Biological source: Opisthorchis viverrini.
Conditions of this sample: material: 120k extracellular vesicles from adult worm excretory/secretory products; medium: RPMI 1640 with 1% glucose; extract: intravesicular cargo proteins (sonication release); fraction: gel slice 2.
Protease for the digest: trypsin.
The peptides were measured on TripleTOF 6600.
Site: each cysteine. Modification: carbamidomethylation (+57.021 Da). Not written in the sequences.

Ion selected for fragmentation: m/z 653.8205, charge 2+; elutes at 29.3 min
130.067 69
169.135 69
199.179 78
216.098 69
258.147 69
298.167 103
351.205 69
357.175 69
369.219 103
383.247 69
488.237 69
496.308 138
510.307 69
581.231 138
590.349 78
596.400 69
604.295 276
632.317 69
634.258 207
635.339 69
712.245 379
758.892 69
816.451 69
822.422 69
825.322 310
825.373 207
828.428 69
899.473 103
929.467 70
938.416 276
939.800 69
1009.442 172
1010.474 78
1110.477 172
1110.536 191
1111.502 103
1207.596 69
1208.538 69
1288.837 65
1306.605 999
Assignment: VPTALLMDMCR (99%)
Calculated mass: 1305.6243 Da
Precursor mass error: +1.6 ppm
Matched intensity: 41%
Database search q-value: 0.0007
Order taken from the database: D8-R11
Ion assignments:
712.25: y5
825.32: y6
604.30: y10++
938.42: y7
1110.54: y9
1009.44: y8
496.31: int(PTALL)
581.23: y4
298.17: b3
369.22: b4
169.14: a2
351.21: b4-H2O
1207.60: y10